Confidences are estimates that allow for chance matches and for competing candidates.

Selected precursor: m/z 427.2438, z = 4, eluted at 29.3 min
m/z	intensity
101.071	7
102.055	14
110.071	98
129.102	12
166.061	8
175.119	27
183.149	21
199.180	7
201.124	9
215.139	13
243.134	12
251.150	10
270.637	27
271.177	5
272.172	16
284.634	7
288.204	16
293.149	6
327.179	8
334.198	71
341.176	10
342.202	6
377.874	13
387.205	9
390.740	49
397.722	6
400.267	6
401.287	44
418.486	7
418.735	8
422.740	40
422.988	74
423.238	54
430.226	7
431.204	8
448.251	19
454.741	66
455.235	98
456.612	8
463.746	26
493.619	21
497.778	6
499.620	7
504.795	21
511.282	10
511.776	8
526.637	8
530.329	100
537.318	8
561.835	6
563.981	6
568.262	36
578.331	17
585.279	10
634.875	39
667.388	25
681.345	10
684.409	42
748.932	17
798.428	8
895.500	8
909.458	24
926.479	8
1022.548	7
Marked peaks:
175.12 y1
288.20 y2
401.29 y3
530.33 y4
667.39 y5
334.20 y5^2+
390.74 y6^2+
895.50 y7
448.25 y7^2+
504.80 y8^2+
526.64 y12^3+
293.15 b4^2+
926.48 b7
463.75 b7^2+
511.28 b12^3+
271.18 y2-NH3
431.20 b3-NH3
568.26 b4-NH3
284.63 b4-NH3^2+
681.35 b5-NH3
341.18 b5-NH3^2+
397.72 b6-NH3^2+
909.46 b7-NH3
454.74 b7-H2O^2+
455.24 b7-NH3^2+
1022.55 b8-NH3
511.78 b8-NH3^2+
101.07 a1
422.74 p-H2O^4+
422.99 p-NH3^4+
215.14 internal-EL-CO
243.13 internal-EL
251.15 internal-HL
342.20 internal-LLD
102.06 E immonium
110.07 H immonium
423.24 p-NH3^4+ iso1
Call: QYRHLLDIHELLR
Confidence: very strong, 99%
Mods: none | Formula: C77H124N24O20 | Intensity explained: 75% | Bonds covered: 10 of 12 | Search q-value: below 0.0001 | Protein match: Tetratricopeptide TPR_2 repeat protein (Amuc_0025, B2UL83) | Observed mass: 1704.946 Da

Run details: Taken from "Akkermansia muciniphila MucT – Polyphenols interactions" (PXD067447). This sample is of Akkermansia muciniphila ATCC BAA-835 origin. Conditions of this sample: strain: MucT (ATCC BAA-835); material: cells; medium: basal medium; treatment: vehicle control; time: 12 h. The protease here was trypsin. Acquisition details: instrument Orbitrap Exploris 480, fragmentation HCD.